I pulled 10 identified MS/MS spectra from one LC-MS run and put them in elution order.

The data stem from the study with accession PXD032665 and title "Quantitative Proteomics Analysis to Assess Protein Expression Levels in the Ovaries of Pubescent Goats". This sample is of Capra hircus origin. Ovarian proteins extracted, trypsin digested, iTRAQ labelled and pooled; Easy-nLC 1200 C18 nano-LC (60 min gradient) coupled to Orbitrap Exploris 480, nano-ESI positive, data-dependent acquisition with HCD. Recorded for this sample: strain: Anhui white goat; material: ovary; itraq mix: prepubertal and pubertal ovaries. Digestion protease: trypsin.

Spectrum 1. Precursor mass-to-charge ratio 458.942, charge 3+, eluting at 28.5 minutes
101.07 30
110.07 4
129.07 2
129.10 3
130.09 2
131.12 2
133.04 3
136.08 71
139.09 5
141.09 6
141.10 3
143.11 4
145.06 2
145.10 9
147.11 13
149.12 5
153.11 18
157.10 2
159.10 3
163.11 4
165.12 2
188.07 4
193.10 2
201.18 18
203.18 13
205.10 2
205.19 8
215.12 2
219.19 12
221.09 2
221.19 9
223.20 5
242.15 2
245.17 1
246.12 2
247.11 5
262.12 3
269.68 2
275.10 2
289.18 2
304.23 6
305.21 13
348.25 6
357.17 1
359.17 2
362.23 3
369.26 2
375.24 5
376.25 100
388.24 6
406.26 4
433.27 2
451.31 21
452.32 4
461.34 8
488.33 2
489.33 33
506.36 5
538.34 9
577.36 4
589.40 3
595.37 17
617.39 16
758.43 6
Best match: [+304.2054]-AIQYGSK[+304.2054] [high, 99%]
Theoretical neutral mass: 1373.8128 Da | Neutral mass: 1373.804 Da
Annotation: b1 = 376.25 | immonium Y = 136.08 | b2 = 489.33 | immonium Q = 101.07 | y1 = 451.31 | y3 = 595.37 | b3 = 617.39 | cleaved tag = 305.21 | y2 = 538.34 | a2 = 461.34 | a1 = 348.25 | y4 = 758.43 | y3-H2O = 577.36 | a3 = 589.40 | GS internal = 145.06 | y3-H2O²⁺ = 289.18 | YG internal = 221.09 | y2²⁺ = 269.68 | YG-CO internal = 193.10

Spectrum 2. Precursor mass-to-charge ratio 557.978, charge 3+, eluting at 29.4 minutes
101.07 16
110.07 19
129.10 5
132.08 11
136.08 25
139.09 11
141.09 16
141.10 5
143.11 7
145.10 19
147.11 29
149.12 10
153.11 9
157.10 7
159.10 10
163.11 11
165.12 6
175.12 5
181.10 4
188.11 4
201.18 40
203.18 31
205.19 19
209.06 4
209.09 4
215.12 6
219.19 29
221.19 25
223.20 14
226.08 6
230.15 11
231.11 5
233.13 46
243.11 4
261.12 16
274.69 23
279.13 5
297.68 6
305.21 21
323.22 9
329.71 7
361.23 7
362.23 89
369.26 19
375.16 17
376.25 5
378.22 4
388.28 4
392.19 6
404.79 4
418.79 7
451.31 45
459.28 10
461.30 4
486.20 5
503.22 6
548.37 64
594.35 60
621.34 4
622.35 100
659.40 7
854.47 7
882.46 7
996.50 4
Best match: [+304.2054]-GPYPYNQPK[+304.2054] [high, 99%]
Theoretical neutral mass: 1670.9242 Da | Neutral mass: 1670.912 Da
Annotation: b3 = 622.35 | b1 = 362.23 | y2 = 548.37 | a3 = 594.35 | y1 = 451.31 | immonium Y = 136.08 | y2²⁺ = 274.69 | cleaved tag = 305.21 | PYN internal = 375.16 | immonium Q = 101.07 | b2 = 459.28 | b5 = 882.46 | a5 = 854.47 | y3-NH3 = 659.40 | PYNQ internal = 503.22 | NQ internal = 243.11 | b6 = 996.50

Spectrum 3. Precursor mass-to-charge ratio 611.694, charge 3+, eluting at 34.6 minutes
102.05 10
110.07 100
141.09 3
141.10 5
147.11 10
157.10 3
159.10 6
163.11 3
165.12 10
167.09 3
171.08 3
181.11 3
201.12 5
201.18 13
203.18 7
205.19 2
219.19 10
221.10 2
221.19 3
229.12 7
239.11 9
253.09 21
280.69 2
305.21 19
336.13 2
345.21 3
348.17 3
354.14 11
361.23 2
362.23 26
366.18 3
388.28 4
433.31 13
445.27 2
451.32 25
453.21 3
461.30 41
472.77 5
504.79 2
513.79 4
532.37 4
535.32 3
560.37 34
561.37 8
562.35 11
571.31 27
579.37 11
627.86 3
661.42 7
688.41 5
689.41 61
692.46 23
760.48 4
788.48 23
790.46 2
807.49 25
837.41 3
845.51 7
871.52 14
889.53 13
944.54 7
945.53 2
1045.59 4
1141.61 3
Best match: [+304.2054]-GVVEVTHDLQK[+304.2054] [high, 99%]
Theoretical neutral mass: 1832.0617 Da | Neutral mass: 1832.060 Da
Annotation: immonium H = 110.07 | b4 = 689.41 | b2 = 461.30 | b3 = 560.37 | b8²⁺ = 571.31 | b1 = 362.23 | y1 = 451.32 | y4 = 807.49 | b5 = 788.48 | y3 = 692.46 | HD internal = 253.09 | cleaved tag = 305.21 | b6-H2O = 871.52 | a2 = 433.31 | b6 = 889.53 | THD internal = 354.14 | y2-NH3 = 562.35 | y2 = 579.37 | immonium E = 102.05 | TH internal = 239.11 | y2-H2O = 561.37 | VE internal = 229.12 | a4 = 661.42 | y5 = 944.54 | y5²⁺ = 472.77 | VT internal = 201.12 | y6 = 1045.59 | a3 = 532.37 | b7²⁺ = 513.79 | a5 = 760.48 | b9²⁺ = 627.86 | b8 = 1141.61 | VTHD internal = 453.21 | HDL internal = 366.18 | THD-H2O internal = 336.13 | y4-NH3 = 790.46 | TH-H2O internal = 221.10 | b7-H2O²⁺ = 504.79

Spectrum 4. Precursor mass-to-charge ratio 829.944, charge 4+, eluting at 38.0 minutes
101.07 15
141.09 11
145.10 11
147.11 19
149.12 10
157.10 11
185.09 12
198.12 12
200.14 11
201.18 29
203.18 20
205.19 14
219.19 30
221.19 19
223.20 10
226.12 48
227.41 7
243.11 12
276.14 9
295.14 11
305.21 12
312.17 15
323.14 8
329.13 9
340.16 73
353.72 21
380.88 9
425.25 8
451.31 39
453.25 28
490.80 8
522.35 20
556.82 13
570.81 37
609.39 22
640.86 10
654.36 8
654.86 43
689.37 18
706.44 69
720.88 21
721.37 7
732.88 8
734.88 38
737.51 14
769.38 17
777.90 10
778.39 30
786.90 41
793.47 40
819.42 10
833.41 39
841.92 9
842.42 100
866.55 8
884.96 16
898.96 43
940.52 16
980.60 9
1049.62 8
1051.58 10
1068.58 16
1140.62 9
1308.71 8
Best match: [+304.2054]-K[+304.2054]ENC[+57.0215]PAC[+57.0215]SQLPQNIQFSPSAK[+304.2054] [high, 99%]
Theoretical neutral mass: 3315.7472 Da | Neutral mass: 3315.747 Da
Annotation: b9²⁺ = 842.42 | PQN internal = 340.16 | y4 = 706.44 | PQ internal = 226.12 | b6²⁺ = 654.86 | b10²⁺ = 898.96 | y5 = 793.47 | y1 = 451.31 | b9-H2O²⁺ = 833.41 | b7²⁺ = 734.88 | b4²⁺ = 570.81 | b8²⁺ = 778.39 | LPQN internal = 453.25 | y3 = 609.39 | y4²⁺ = 353.72 | y2 = 522.35 | b8-H2O²⁺ = 769.38 | y7 = 1068.58 | y6 = 940.52 | immonium Q = 101.07 | b1 = 737.51 | PQ-CO internal = 198.12 | cleaved tag = 305.21 | SP internal = 185.09 | SP-CO internal = 157.10 | y7-NH3 = 1051.58 | b4 = 1140.62 | C[+57.0215]PA internal = 329.13 | b3 = 980.60 | b3²⁺ = 490.80 | b6 = 1308.71 | b2 = 866.55

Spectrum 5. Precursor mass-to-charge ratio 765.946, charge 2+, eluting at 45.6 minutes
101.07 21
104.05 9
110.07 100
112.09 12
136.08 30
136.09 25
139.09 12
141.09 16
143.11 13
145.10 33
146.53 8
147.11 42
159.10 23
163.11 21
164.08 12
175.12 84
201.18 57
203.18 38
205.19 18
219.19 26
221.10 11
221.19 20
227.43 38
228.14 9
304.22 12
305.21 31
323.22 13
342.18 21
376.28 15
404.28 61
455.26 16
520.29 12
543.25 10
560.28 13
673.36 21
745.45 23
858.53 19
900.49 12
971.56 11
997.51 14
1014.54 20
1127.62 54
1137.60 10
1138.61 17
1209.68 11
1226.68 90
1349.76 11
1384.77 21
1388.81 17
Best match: [+304.2054]-VLNNLIQQER [high, 99%]
Theoretical neutral mass: 1529.8832 Da | Neutral mass: 1529.877 Da
Annotation: y1 = 175.12 | b1 = 404.28 | y9 = 1127.62 | b4 = 745.45 | immonium Q = 101.07 | LNN internal = 342.18 | y5 = 673.36 | y8 = 1014.54 | b5 = 858.53 | LNNL internal = 455.26 | a1 = 376.28 | y8-NH3 = 997.51 | y4 = 560.28 | y7 = 900.49 | immonium R-NH3 = 112.09 | y4-NH3 = 543.25

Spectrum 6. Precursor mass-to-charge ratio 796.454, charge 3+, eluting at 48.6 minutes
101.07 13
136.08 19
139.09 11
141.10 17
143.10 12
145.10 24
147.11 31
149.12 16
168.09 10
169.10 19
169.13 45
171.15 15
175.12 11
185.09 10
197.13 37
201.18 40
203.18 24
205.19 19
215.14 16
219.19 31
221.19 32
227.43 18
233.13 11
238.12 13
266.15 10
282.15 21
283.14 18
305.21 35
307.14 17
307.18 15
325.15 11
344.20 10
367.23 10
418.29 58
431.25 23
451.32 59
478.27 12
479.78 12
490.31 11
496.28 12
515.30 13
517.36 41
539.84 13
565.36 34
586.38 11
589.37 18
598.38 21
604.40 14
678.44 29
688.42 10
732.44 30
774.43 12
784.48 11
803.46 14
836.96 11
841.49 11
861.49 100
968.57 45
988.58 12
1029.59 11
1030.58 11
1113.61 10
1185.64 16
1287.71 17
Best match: [+304.2054]-IVSQEPASSPVFYLNK[+304.2054] [high, 99%]
Theoretical neutral mass: 2386.3358 Da | Neutral mass: 2386.340 Da
Annotation: b5 = 861.49 | y1 = 451.32 | b1 = 418.29 | b2 = 517.36 | cleaved tag = 305.21 | y2 = 565.36 | b4 = 732.44 | y3 = 678.44 | immonium Y = 136.08 | b9-H2O = 1185.64 | b3 = 604.40 | immonium Q = 101.07 | y5 = 988.58 | y4 = 841.49 | b7+i = 1030.58 | b3-H2O = 586.38 | b7 = 1029.59

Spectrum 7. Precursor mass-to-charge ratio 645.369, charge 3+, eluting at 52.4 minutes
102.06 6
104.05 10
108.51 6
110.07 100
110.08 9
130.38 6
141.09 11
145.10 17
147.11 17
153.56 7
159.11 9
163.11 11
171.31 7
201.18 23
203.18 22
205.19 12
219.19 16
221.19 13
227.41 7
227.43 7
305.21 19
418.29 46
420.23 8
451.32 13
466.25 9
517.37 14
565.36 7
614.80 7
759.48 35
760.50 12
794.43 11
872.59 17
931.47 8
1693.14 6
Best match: [+304.2054]-LVELLMHNDNK[+304.2054] [high, 99%]
Theoretical neutral mass: 1933.0916 Da | Neutral mass: 1933.085 Da
Annotation: immonium H = 110.07 | b1 = 418.29 | b4 = 759.48 | cleaved tag = 305.21 | b5 = 872.59 | b2 = 517.37 | y1 = 451.32 | y4 = 794.43 | immonium M = 104.05 | y5²⁺ = 466.25 | y2 = 565.36 | immonium E = 102.06

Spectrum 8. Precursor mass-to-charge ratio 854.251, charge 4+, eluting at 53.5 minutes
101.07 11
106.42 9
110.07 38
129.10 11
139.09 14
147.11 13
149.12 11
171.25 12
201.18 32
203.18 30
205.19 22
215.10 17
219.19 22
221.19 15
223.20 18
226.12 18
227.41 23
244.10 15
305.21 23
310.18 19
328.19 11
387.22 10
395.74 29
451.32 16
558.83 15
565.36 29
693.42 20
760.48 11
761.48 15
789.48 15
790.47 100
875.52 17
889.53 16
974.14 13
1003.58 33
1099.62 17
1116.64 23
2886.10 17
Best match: [+42.0106]-ATLK[+304.2054]DQLIQNLLK[+304.2054]EEHVPQNK[+304.2054] [high, 99%]
Theoretical neutral mass: 3412.9810 Da | Neutral mass: 3412.975 Da
Annotation: y4 = 790.47 | immonium H = 110.07 | b6 = 1003.58 | y2 = 565.36 | y4²⁺ = 395.74 | cleaved tag = 305.21 | b7 = 1116.64 | y3 = 693.42 | b3-H2O = 310.18 | PQ internal = 226.12 | b7-NH3 = 1099.62 | b2 = 215.10 | b5 = 875.52 | y1 = 451.32 | y5 = 889.53 | b7²⁺ = 558.83 | LK[+304.2054]DQ internal = 789.48 | b3 = 328.19 | b4 = 760.48 | immonium Q = 101.07

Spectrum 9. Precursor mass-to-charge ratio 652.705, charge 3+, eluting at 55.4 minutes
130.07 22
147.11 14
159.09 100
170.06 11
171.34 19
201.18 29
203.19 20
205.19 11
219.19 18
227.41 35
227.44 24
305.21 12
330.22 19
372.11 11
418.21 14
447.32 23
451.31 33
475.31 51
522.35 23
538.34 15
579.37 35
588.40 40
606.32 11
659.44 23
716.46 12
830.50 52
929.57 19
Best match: [+304.2054]-GLLAGNVFDWGAK[+304.2054] [high, 99%]
Theoretical neutral mass: 1955.1090 Da | Neutral mass: 1955.093 Da
Annotation: immonium W = 159.09 | b6 = 830.50 | b2 = 475.31 | b3 = 588.40 | y3 = 579.37 | y1 = 451.31 | b4 = 659.44 | y2 = 522.35 | a2 = 447.32 | b7 = 929.57 | b5 = 716.46 | cleaved tag = 305.21

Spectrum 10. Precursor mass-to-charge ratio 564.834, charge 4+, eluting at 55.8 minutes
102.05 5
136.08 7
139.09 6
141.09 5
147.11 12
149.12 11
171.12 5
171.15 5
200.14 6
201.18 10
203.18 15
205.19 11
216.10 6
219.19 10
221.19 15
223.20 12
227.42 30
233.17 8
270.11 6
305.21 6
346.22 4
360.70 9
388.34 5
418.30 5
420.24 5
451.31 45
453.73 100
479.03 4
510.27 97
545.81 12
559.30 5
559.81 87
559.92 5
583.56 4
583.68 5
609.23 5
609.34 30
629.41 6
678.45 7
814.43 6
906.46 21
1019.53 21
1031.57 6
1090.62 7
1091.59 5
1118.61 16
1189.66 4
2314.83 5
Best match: [+304.2054]-GRSDADLVVFLTNLK[+304.2054] [high, 99%]
Theoretical neutral mass: 2255.3099 Da | Neutral mass: 2255.307 Da
Annotation: b6²⁺ = 453.73 | b7²⁺ = 510.27 | b8²⁺ = 559.81 | y1 = 451.31 | b9²⁺ = 609.34 | b6 = 906.46 | b7 = 1019.53 | b8 = 1118.61 | b4²⁺ = 360.70 | a8 = 1090.62 | y3 = 678.45 | TN internal = 216.10 | cleaved tag = 305.21